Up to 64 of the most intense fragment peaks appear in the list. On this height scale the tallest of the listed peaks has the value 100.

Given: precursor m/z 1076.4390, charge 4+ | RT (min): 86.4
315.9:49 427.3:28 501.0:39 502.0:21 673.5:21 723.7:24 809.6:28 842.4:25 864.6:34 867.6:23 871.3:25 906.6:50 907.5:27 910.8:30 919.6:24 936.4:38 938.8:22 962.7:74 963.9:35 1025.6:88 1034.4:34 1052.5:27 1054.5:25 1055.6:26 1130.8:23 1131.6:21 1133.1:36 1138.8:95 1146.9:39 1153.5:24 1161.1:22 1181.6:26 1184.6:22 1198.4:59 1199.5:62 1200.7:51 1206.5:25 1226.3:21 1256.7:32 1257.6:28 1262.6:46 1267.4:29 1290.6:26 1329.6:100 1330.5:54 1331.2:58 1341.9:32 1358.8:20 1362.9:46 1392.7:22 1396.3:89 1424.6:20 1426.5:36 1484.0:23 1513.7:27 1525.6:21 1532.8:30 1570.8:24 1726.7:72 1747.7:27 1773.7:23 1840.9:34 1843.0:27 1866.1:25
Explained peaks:
- y3 +PEA, 315.9
- y11, 1329.6
- y13 +PS, 1513.7
- y15 +EM, 1773.7
- b10, 1025.6
- b11 +L, 1138.8
- b17, 1840.9
- b31(2+), 1726.7
- y4-H2O, 427.3
- y9-NH3, 1054.5
- b23-H2O(2+), 1256.7
- y11 isotope, 1330.5
Possible identities:
1) NEEGAPQEGILEDM[+15.9949]PVDPDNEAYEMPSEEGYQDYEPEA | 0.60
2) NEEGAPQEGILEDMPVDPDNEAYEM[+15.9949]PSEEGYQDYEPEA | 0.30
The doubt is over which residue is modified.
Protein match: Alpha-synuclein (SNCA, P37840)

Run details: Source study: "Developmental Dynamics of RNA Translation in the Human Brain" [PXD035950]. Sample origin: Homo sapiens. Conditions of this sample: material: cerebral cortex; time: prenatal. For digestion, trypsin was used. Data were collected with CID fragmentation on LTQ Orbitrap Velos. The fragment scans are low resolution (about ±0.5 m/z).